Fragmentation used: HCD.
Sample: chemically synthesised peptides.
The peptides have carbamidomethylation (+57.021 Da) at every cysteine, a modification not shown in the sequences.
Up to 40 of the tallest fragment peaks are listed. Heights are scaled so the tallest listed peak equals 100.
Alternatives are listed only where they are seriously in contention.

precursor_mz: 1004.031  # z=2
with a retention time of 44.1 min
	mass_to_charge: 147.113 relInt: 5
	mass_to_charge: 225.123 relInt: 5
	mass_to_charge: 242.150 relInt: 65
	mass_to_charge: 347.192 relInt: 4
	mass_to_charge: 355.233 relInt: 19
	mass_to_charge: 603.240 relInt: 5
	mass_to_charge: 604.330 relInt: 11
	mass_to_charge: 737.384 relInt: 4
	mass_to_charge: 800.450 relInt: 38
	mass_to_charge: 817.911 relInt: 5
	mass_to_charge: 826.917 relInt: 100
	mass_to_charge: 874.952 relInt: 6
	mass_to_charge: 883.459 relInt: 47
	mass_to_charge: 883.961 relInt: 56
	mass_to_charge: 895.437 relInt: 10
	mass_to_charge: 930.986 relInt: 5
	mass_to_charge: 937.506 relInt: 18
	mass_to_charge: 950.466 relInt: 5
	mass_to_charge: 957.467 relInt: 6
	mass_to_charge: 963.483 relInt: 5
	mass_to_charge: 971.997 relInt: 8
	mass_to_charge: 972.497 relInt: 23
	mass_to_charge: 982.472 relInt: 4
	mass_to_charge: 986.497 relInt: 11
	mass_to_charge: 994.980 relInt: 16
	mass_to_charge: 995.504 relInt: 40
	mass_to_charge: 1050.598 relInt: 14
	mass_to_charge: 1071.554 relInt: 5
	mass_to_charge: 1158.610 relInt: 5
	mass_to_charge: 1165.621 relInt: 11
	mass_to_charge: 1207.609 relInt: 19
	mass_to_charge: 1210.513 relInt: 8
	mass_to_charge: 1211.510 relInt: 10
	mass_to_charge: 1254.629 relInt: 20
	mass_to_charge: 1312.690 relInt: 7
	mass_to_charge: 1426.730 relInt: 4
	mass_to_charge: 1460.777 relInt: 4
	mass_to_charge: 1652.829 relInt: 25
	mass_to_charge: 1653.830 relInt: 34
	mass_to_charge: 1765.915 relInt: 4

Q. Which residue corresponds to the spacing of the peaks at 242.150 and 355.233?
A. Spacing 113.083 -> leucine or isoleucine (L/I), residue mass 113.084.

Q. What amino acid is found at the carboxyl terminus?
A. K = lysine.

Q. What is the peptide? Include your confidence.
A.
  LQLPENFDIHPVGSLAEK [99%]

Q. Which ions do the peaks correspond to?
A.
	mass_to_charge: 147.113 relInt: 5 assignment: y1
	mass_to_charge: 225.123 relInt: 5 assignment: b2-NH3
	mass_to_charge: 242.150 relInt: 65 assignment: b2
	mass_to_charge: 347.192 relInt: 4 assignment: y3
	mass_to_charge: 355.233 relInt: 19 assignment: b3
	mass_to_charge: 603.240 relInt: 5 assignment: internal-PENFD
	mass_to_charge: 604.330 relInt: 11 assignment: y6
	mass_to_charge: 737.384 relInt: 4 assignment: none
	mass_to_charge: 800.450 relInt: 38 assignment: y8
	mass_to_charge: 817.911 relInt: 5 assignment: y15-H2O²⁺
	mass_to_charge: 826.917 relInt: 100 assignment: y15²⁺
	mass_to_charge: 874.952 relInt: 6 assignment: y16-NH3²⁺
	mass_to_charge: 883.459 relInt: 47 assignment: y16²⁺
	mass_to_charge: 883.961 relInt: 56 assignment: y16²⁺ isotope
	mass_to_charge: 895.437 relInt: 10 assignment: none
	mass_to_charge: 930.986 relInt: 5 assignment: b17²⁺
	mass_to_charge: 937.506 relInt: 18 assignment: y9
	mass_to_charge: 950.466 relInt: 5 assignment: none
	mass_to_charge: 957.467 relInt: 6 assignment: b8
	mass_to_charge: 963.483 relInt: 5 assignment: none
	mass_to_charge: 971.997 relInt: 8 assignment: none
	mass_to_charge: 972.497 relInt: 23 assignment: none
	mass_to_charge: 982.472 relInt: 4 assignment: none
	mass_to_charge: 986.497 relInt: 11 assignment: none
	mass_to_charge: 994.980 relInt: 16 assignment: none
	mass_to_charge: 995.504 relInt: 40 assignment: none
	mass_to_charge: 1050.598 relInt: 14 assignment: y10
	mass_to_charge: 1071.554 relInt: 5 assignment: none
	mass_to_charge: 1158.610 relInt: 5 assignment: none
	mass_to_charge: 1165.621 relInt: 11 assignment: y11
	mass_to_charge: 1207.609 relInt: 19 assignment: b10
	mass_to_charge: 1210.513 relInt: 8 assignment: none
	mass_to_charge: 1211.510 relInt: 10 assignment: none
	mass_to_charge: 1254.629 relInt: 20 assignment: none
	mass_to_charge: 1312.690 relInt: 7 assignment: y12
	mass_to_charge: 1426.730 relInt: 4 assignment: y13
	mass_to_charge: 1460.777 relInt: 4 assignment: none
	mass_to_charge: 1652.829 relInt: 25 assignment: y15
	mass_to_charge: 1653.830 relInt: 34 assignment: y15 isotope
	mass_to_charge: 1765.915 relInt: 4 assignment: y16

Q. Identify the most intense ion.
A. At m/z 826.917 the ion is y15²⁺, which denotes the last 15 residues (PENFDIHPVGSLAEK), charge 2+.

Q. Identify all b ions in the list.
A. b2, b3, b8, b10 and b17.

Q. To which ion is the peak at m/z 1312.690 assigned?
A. You are looking at y12 at m/z 1312.690, which corresponds to the last 12 residues (FDIHPVGSLAEK), charge 1+.